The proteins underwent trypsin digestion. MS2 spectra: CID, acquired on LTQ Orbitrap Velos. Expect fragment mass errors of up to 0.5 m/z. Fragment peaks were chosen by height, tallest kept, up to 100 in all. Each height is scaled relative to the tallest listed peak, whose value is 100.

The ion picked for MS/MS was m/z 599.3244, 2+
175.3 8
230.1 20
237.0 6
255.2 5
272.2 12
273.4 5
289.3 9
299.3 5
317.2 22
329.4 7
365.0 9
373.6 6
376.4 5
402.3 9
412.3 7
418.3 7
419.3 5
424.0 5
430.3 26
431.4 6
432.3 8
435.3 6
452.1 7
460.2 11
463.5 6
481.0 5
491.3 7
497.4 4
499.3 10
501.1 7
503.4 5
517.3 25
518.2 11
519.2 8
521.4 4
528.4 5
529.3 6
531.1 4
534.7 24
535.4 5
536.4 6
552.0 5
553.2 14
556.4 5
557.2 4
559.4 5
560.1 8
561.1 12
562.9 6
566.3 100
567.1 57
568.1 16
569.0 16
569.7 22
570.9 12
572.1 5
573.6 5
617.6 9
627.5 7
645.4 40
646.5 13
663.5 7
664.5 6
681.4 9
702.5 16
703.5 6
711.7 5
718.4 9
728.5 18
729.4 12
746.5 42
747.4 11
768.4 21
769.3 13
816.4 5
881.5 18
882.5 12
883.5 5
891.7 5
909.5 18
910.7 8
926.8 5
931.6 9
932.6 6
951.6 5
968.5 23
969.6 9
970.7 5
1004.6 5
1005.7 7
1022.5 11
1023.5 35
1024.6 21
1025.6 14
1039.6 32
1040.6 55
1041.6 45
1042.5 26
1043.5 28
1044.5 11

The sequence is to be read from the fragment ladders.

From precursor m/z 599.3244 and charge 2+, the neutral mass comes to 1196.634 Da.

The y ions, taken from the C-terminus, build up from water plus a proton (19.018):
y? 452.1: +433.1 = a gap, not read here
y? 553.2: +101.1 = T
y? 681.4: +128.2 = Q
y? 768.4: +87.0 = S
y? 881.5: +113.1 = L/I
From the final y ion to the full peptide (MH+): 316.1 = S with the terminal +229.16

b series, reading in from the N-terminus, initial value a proton (1.007):
b1 317.2: +316.2 = S with the terminal +229.16
b2 430.3: +113.1 = L/I
b3 517.3: +87.0 = S
b4 645.4: +128.1 = Q
b5 746.5: +101.1 = T
b6 909.5: +163.0 = Y
b7 1023.5: +114.0 = N
Last b ion to MH+ minus water: 156.1 = R

For the matched peptide, [TMT6plex]-SLSQTYNR, the calculated mass is 1196.635 Da. The masses do not tell L from I, so that choice is not read from the ladders.

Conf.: confident, 99%
Fragment ions:
452.1,y3
553.2,y4
681.4,y5
768.4,y6
881.5,y7
317.2,b1
430.3,b2
517.3,b3
645.4,b4
746.5,b5
909.5,b6
1023.5,b7
412.3,b2-H2O
499.3,b3-H2O
728.5,b5-H2O
402.3,a2
718.4,a5
289.3,a1 or y2
431.4,b2 13C
518.2,b3 13C
646.5,b4 13C
747.4,b5 13C
769.3,y6 13C
882.5,y7 13C
1024.6,b7 13C